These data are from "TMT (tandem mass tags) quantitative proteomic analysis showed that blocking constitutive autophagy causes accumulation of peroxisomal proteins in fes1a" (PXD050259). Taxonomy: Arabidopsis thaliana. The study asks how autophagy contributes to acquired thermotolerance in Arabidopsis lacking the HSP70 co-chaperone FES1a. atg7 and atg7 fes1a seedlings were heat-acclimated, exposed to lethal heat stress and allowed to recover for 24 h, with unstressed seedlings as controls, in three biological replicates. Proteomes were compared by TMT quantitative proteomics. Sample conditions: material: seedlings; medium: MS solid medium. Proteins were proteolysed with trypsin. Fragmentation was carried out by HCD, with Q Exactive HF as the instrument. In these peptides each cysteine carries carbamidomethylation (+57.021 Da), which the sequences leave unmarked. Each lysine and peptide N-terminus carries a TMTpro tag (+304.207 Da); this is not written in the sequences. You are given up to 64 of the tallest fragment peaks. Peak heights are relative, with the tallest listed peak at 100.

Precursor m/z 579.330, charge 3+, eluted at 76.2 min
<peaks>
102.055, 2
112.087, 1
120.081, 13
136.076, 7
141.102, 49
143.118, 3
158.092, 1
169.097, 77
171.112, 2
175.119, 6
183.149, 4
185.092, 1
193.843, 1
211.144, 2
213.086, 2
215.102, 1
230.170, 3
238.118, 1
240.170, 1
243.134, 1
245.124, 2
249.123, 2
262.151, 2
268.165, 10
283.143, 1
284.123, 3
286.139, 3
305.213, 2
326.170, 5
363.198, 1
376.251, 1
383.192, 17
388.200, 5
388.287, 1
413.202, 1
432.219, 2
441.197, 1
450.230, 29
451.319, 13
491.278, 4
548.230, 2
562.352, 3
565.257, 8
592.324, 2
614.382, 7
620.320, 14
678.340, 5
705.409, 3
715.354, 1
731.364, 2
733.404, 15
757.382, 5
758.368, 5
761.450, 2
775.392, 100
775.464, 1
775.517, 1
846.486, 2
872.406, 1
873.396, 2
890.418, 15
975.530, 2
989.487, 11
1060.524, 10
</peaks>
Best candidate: ADELIEFYK, probability 99%
Monoisotopic mass: 1734.9689 Da
Matched intensity: 18%
Bond coverage: 8 of 8
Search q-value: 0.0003
Order not shown by the fragments: none
Peaks accounted for: 451.319 = y1, 614.382 = y2, 761.450 = y3, 376.251 = b1, 491.278 = b2, 620.320 = b3, 733.404 = b4, 846.486 = b5, 975.530 = b6, 592.324 = a3, 705.409 = a4, 102.055 = immonium E, 120.081 = immonium F, 136.076 = immonium Y, 305.213 = intact tag